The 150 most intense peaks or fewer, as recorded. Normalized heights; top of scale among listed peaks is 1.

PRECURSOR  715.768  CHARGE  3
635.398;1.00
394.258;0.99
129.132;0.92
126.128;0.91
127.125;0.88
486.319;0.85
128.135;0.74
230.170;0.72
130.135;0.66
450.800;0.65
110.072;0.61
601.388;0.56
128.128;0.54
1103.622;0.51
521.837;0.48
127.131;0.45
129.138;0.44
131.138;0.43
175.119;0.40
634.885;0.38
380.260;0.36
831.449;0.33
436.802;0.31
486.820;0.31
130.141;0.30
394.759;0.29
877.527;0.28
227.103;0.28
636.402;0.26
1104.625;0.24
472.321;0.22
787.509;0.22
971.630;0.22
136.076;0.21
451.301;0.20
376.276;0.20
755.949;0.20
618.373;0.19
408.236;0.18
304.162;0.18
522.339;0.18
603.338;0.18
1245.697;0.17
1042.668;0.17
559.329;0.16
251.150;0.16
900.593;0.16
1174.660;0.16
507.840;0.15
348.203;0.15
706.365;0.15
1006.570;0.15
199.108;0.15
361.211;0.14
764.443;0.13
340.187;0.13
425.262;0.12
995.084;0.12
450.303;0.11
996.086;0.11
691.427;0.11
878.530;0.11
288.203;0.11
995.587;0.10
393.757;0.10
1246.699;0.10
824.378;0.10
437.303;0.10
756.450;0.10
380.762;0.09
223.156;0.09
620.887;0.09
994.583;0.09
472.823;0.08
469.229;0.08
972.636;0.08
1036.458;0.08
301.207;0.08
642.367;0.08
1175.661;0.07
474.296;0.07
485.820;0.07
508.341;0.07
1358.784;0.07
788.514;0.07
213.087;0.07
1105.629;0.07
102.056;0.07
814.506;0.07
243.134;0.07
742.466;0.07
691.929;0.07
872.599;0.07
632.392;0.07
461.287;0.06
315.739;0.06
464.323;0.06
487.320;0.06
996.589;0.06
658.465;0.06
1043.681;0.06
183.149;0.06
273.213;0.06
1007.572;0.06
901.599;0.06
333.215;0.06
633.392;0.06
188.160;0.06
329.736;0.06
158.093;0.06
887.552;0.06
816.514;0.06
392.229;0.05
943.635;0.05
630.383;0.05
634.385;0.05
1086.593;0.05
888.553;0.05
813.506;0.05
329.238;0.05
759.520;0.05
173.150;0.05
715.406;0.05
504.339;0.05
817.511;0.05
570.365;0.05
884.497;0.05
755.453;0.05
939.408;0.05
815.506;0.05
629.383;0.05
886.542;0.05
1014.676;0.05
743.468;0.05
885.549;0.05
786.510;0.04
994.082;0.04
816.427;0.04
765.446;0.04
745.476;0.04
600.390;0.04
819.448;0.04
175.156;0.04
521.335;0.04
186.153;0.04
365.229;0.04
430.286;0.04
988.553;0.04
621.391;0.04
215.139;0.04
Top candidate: [TMT6plex]-AK[TMT6plex]EIAAPELEPLHLR
Probability correct: 99%
Modifications: a TMT 6/10/11-plex tag on the N-terminus and a TMT 6/10/11-plex tag on K2
Calculated mass: 2144.2723 Da
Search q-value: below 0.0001
Protein's organism: Mus musculus
Residues the ladder does not order: P11-L12
Ion assignments: 102.06 = E immonium; 110.07 = H immonium; 126.13 = tag reporter; 127.13 = tag reporter; 127.13 = tag reporter; 128.13 = tag reporter; 128.14 = tag reporter; 129.13 = tag reporter; 129.14 = tag reporter; 130.14 = tag reporter; 130.14 = tag reporter; 131.14 = tag reporter; 158.09 = y1-NH3; 175.12 = y1; 199.11 = int(PE-CO); 215.14 = int(EI-CO); 223.16 = int(LH-CO); 227.10 = int(PE); 230.17 = tag ion; 243.13 = int(EI); 251.15 = int(LH); 273.21 = a1; 288.20 = y2; 301.21 = b1; 329.74 = b2²⁺; 340.19 = int(PEL); 348.20 = int(PLH); 394.26 = b3²⁺; 394.76 = b3²⁺ 13C; 408.24 = y3-NH3; 425.26 = y3; 450.80 = b4²⁺; 451.30 = b4²⁺ 13C; 461.29 = int(PLHL); 469.23 = int(PELE); 486.32 = b5²⁺; 486.82 = b5²⁺ 13C; 487.32 = b5²⁺ 13C2; 521.84 = b6²⁺; 522.34 = b6²⁺ 13C; 570.37 = b7²⁺; 600.39 = int(K[TMT6plex]EI); 618.37 = y5-NH3; 634.89 = b8²⁺; 635.40 = y5; 636.40 = y5 13C; 658.47 = b2; 691.43 = b9²⁺; 691.93 = b9²⁺ 13C; 755.95 = b10²⁺; 756.45 = b10²⁺ 13C; 759.52 = a3; 764.44 = y6; 765.45 = y6 13C; 787.51 = b3; 788.51 = b3 13C; 872.60 = a4; 877.53 = y7; 878.53 = y7 13C; 900.59 = b4; 901.60 = b4 13C; 943.64 = a5; 971.63 = b5; 972.64 = b5 13C; 988.55 = y8-H2O; 1006.57 = y8; 1007.57 = y8 13C; 1014.68 = a6; 1042.67 = b6; 1086.59 = y9-NH3; 1103.62 = y9; 1104.63 = y9 13C; 1105.63 = y9 13C2; 1174.66 = y10; 1175.66 = y10 13C; 1245.70 = y11; 1246.70 = y11 13C; 1358.78 = y12
Likely co-fragmented peptide: [TMT6plex]-VTEM[Oxidation]LEYPDYELDER, 3+, precursor 716.34. Ions: 304.16 = y2; 430.29 = b2; 559.33 = b3; 706.37 = b4; 819.45 = b5; 824.38 = y6; 939.41 = y7; 1036.46 = y8

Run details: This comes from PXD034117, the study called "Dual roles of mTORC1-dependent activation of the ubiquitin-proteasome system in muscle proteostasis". In terms of species, the sample is from Mus musculus. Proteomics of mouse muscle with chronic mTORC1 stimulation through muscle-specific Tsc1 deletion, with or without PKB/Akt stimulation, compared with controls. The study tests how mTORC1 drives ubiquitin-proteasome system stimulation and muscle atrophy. Sample conditions: material: skeletal muscle. Digestion was done with trypsin. Instrument of acquisition: Q Exactive HF.